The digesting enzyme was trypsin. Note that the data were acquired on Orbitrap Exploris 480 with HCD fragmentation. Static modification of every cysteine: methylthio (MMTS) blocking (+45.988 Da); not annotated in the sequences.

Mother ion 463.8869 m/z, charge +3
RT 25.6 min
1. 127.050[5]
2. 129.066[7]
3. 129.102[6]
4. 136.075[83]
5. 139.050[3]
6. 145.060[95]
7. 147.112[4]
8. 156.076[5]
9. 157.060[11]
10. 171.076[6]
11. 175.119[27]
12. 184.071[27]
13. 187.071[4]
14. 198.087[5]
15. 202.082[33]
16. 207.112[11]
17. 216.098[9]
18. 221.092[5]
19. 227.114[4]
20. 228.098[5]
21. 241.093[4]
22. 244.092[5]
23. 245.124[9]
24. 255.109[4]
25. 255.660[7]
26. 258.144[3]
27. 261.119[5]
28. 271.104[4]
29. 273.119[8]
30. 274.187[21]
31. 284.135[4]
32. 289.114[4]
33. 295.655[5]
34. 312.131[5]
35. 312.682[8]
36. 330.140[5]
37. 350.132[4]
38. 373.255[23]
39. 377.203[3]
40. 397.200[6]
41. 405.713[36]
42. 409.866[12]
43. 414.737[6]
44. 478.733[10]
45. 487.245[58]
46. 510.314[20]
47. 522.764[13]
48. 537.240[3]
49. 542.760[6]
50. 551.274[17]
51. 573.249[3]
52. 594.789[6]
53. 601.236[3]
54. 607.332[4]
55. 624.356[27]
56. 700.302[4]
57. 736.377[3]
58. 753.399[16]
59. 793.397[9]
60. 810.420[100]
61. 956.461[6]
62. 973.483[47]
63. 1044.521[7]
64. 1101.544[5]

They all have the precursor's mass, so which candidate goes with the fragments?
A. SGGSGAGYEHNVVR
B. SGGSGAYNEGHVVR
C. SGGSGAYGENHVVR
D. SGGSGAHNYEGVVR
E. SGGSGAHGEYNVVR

Candidate C: SGGSGAYGENHVVR.

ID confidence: very strong, 99%
What each peak is:
  175.119 y(1)
  274.187 y(2)
  373.255 y(3)
  510.314 y(4)
  255.660 y(4)²⁺
  624.356 y(5)
  312.682 y(5)²⁺
  753.399 y(6)
  377.203 y(6)²⁺
  810.420 y(7)
  405.713 y(7)²⁺
  973.483 y(8)
  487.245 y(8)²⁺
  1044.521 y(9)
  522.764 y(9)²⁺
  1101.544 y(10)
  551.274 y(10)²⁺
  594.789 y(11)²⁺
  145.060 b(2)
  202.082 b(3)
  289.114 b(4)
  607.332 y(5)-NH3
  736.377 y(6)-NH3
  793.397 y(7)-NH3
  397.200 y(7)-NH3²⁺
  956.461 y(8)-NH3
  478.733 y(8)-NH3²⁺
  542.760 y(10)-NH3²⁺
  127.050 b(2)-H2O
  184.071 b(3)-H2O
  271.104 b(4)-H2O
  261.119 a(4)
  129.066 internal GA
  187.071 internal GE
  198.087 internal SGA-H2O
  216.098 internal SGA
  221.092 internal YG
  244.092 internal EN
  273.119 internal GSGA
  350.132 internal YGE
  136.075 imm(Y)